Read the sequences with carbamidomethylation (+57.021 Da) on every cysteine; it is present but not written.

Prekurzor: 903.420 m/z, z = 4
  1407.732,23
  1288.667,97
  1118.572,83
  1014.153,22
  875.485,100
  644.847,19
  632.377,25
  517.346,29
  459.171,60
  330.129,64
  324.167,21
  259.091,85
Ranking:
  AEEEISELDDEDRAEFLEAMGLNESGVDKLTR | low
Annotated peaks: y8 at 875.485, y12 at 1288.667, internal EE at 259.091, y10 at 1118.572, b3 at 330.129, b4 at 459.171, y4 at 517.346, y5 at 632.377, y12^2+ at 644.847

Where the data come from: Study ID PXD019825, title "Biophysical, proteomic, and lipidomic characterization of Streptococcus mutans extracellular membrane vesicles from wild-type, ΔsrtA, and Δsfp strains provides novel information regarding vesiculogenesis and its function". Sample source (organism): Streptococcus mutans serotype C. Cleavage enzyme: trypsin. Acquisition instrument: Q Exactive HF.